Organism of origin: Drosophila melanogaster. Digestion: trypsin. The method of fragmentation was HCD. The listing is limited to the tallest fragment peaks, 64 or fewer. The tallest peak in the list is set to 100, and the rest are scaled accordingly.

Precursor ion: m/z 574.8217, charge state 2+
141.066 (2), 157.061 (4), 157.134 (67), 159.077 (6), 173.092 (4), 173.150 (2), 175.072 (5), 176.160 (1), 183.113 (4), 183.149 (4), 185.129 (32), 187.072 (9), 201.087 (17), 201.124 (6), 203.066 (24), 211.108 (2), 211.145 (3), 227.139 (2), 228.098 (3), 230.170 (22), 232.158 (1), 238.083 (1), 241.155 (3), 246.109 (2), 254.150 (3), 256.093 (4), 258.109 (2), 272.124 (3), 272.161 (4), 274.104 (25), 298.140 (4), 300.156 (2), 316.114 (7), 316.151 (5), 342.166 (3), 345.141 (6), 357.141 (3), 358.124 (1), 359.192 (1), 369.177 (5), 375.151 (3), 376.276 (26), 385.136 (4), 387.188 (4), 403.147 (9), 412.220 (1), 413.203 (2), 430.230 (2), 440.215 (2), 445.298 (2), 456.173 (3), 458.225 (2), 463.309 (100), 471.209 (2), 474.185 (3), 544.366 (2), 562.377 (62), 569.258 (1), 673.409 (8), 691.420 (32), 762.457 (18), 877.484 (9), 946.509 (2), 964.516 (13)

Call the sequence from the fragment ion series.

Precursor record: m/z 574.8217 | charge 2+ | neutral mass 1147.629 Da.

y series, C-terminal residue first, counted from water plus a proton (19.018):
y1 376.276: +357.258 = K(+229.16)
y2 463.309: +87.033 = S
y3 562.377: +99.068 = V
y4 691.420: +129.043 = E
y5 762.457: +71.037 = A
y6 877.484: +115.027 = D
y7 964.516: +87.032 = S
Taking the last y ion from MH+ leaves 184.12 = a mass that would fit A + L/I

b series from the N-terminal end, starting value H+ (1.007):
b2 185.129: +184.122 = a mass that would fit A + L/I
b3 272.161: +87.032 = S
b4 387.188: +115.027 = D
b5 458.225: +71.037 = A

So far the sequence reads <gap 184.122>SDAEVSK(+229.16), with masses in place of the unread parts.

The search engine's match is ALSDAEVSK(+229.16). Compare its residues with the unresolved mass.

- AL: calculated 184.121, observed 184.122
Peptide mass: 1147.629 Da (calculated).

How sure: confident
Ion assignments: 157.13 = a2 | 159.08 = int. DA-CO | 173.09 = int. AE-CO | 175.07 = int. SD-CO | 183.11 = int. LS-H2O | 185.13 = b2 | 187.07 = int. DA | 201.09 = int. AE | 201.12 = int. LS | 203.07 = int. SD | 230.17 = intact tag | 254.15 = b3-H2O | 256.09 = int. SDA-H2O | 272.16 = b3 | 274.10 = int. SDA | 298.14 = int. LSD-H2O | 300.16 = int. AEV | 316.11 = int. DAE | 316.15 = int. LSD | 359.19 = a4 | 369.18 = b4-H2O | 376.28 = y1 | 387.19 = b4 | 403.15 = int. SDAE | 430.23 = a5 | 440.22 = b5-H2O | 445.30 = y2-H2O | 458.23 = b5 | 463.31 = y2 | 544.37 = y3-H2O | 562.38 = y3 | 569.26 = b6-H2O | 673.41 = y4-H2O | 691.42 = y4 | 762.46 = y5 | 877.48 = y6 | 946.51 = y7-H2O | 964.52 = y7